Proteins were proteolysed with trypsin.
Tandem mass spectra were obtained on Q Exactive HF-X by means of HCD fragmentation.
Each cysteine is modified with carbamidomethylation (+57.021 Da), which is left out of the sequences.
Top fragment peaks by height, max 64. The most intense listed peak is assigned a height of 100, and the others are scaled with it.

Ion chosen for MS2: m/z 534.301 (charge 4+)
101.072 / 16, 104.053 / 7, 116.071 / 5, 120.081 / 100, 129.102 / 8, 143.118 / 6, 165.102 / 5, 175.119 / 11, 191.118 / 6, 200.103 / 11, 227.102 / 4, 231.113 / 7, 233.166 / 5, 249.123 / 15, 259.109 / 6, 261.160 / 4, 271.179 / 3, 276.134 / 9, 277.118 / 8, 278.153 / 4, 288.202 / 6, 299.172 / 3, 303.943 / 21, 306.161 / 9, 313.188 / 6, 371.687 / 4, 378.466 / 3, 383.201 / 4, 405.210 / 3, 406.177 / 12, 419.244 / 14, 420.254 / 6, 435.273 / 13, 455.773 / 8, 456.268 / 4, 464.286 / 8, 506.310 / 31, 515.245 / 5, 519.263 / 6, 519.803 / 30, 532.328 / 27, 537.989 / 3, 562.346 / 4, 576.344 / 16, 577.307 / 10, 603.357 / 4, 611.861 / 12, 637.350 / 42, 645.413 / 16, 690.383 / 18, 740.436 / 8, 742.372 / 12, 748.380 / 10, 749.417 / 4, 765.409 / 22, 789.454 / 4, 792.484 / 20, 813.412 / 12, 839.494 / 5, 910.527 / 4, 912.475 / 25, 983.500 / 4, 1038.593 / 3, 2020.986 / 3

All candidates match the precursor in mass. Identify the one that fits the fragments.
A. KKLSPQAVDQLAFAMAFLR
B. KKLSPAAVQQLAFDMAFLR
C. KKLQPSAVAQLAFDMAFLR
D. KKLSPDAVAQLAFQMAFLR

D: KKLSPDAVAQLAFQMAFLR.

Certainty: 99%
Explained peaks: 101.072 = imm. Q, 104.053 = imm. M, 120.081 = imm. F, 129.102 = b2^2+, 175.119 = y1, 200.103 = internal-AQ, 233.166 = internal-FL-CO, 261.160 = internal-FL, 271.179 = y2-NH3, 276.134 = internal-FQ, 288.202 = y2, 299.172 = internal-VAQ, 313.188 = internal-AQL, 383.201 = y6^2+, 420.254 = b8^2+, 435.273 = y3, 455.773 = b9^2+, 506.310 = y4, 519.803 = b10^2+, 576.344 = b11^2+, 603.357 = b12-NH3^2+, 611.861 = b12^2+, 637.350 = y5, 740.436 = b7, 748.380 = y6-NH3, 749.417 = b14^2+, 765.409 = y6, 839.494 = b8, 910.527 = b9, 912.475 = y7, 983.500 = y8, 1038.593 = b10
Probably mixed in: HMVFLGGAVLADIMK/3 at m/z 534.62, with 278.153 = y2, 515.245 = b4, 690.383 = y6, 742.372 = b7, 789.454 = y7, 813.412 = b8